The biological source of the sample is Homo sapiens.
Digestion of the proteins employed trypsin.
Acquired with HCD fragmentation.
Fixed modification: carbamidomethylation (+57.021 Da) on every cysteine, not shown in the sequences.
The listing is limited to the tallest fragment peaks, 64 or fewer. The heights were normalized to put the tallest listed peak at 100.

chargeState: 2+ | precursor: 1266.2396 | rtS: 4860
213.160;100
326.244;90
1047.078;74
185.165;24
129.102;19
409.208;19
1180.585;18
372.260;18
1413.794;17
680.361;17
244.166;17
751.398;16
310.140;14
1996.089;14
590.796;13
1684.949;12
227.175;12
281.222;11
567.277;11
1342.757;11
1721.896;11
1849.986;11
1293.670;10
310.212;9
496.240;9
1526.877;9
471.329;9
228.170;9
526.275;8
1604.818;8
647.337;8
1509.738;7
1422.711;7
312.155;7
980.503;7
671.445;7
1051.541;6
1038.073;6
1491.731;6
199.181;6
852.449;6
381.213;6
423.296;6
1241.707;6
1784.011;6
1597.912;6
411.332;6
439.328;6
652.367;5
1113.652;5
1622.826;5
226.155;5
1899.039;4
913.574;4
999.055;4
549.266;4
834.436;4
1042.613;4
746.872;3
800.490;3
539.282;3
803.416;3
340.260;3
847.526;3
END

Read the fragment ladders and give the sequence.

Given a precursor m/z of 1266.2396 and a charge of 2+, the neutral mass equals 2530.465 Da.

Reading from the C-terminal end, the y series starts at water plus a proton (19.018):
y2 244.166: +225.148 = maybe K + P; order not shown
y3 372.260: +128.094 = K
y4 471.329: +99.069 = V
y6 671.445: +200.116 = maybe L/I + S, or T + V; order not shown
y7 800.490: +129.045 = E
y8 913.574: +113.084 = L/I
y9 1042.613: +129.039 = E
y10 1113.652: +71.039 = A
y11 1241.707: +128.055 = Q
y12 1342.757: +101.050 = T
y13 1413.794: +71.037 = A
y14 1526.877: +113.083 = L/I
y15 1597.912: +71.035 = A
y16 1684.949: +87.037 = S
y17 1784.011: +99.062 = V
y18 1899.039: +115.028 = D
y19 1996.089: +97.050 = P
Gap from the last y ion to MH+: 535.38 = unidentified residues

b series, N-terminal end first, starting from the mass of a proton (1.007):
b2 213.160: +212.153 = maybe L/I + V; order not shown
b3 326.244: +113.084 = L/I
b4 439.328: +113.084 = L/I
b? 847.526: +408.198 = unidentified residues

From b 439.328, y 1996.089 and the neutral mass: 97.06 = P

Sequence with mass gaps: <212.153>LLPPDVSALATQAELE<200.116>VK<225.148>. Any L could be I.

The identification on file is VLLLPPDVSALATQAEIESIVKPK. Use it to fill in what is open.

Gap 212.153 -> VL (212.152)
Gap 200.116 -> SI (200.116)
Gap 225.148 -> PK (225.148)
The whole peptide comes to 2530.462 Da, against 2530.465 measured.

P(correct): 99%
Fragment matches: 129.10 [y1-H2O] | 185.17 [a2] | 199.18 [LL-CO internal] | 213.16 [b2] | 226.16 [y2-H2O] | 227.18 [LL internal] | 228.17 [VK internal] | 244.17 [y2] | 310.14 [PPD internal] | 312.16 [PDV internal] | 326.24 [b3] | 340.26 [LLL internal] | 372.26 [y3] | 409.21 [PPDV internal] | 411.33 [a4] | 439.33 [b4] | 471.33 [y4] | 496.24 [PPDVS internal] | 567.28 [PPDVSA internal] | 671.45 [y6] | 800.49 [y7] | 847.53 [b8] | 913.57 [y8] | 1038.07 [y20-H2O^2] | 1042.61 [y9] | 1047.08 [y20^2] | 1113.65 [y10] | 1241.71 [y11] | 1342.76 [y12] | 1413.79 [y13] | 1526.88 [y14] | 1597.91 [y15] | 1684.95 [y16] | 1784.01 [y17] | 1899.04 [y18] | 1996.09 [y19]